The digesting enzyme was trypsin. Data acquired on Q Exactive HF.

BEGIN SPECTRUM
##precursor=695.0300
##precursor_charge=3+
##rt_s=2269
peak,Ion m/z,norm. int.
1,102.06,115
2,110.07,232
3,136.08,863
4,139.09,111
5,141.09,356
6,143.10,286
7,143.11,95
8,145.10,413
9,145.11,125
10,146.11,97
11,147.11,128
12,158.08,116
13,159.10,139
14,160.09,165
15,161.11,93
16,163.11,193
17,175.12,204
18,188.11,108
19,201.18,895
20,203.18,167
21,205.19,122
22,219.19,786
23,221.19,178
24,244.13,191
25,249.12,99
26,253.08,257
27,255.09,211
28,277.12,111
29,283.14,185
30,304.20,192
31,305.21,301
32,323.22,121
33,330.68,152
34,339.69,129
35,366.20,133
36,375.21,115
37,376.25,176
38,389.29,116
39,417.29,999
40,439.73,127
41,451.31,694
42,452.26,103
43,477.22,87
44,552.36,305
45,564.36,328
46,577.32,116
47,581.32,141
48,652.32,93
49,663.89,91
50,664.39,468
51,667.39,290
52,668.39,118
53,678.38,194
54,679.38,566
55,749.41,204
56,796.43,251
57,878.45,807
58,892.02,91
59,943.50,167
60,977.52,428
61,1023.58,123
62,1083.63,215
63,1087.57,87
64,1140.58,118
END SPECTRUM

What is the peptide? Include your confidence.
(itraq8)-ASNTAEVYFEDTK(itraq8)
Certainty: high
Not ruled out: none found

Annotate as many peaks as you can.
136.08 immonium Y, 878.45 b6, 451.31 y1, 977.52 b7, 552.36 y2, 667.39 y3, 796.43 y4, 749.41 b5, 376.25 b1, 943.50 y5, 1140.58 b8, 577.32 b3, 102.06 immonium E

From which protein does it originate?
Very long-chain specific acyl-CoA dehydrogenase, mitochondrial (C7M84_018746, A0A3R7LUJ6), residues 570 to 582; number of other genes with the same peptide: 1.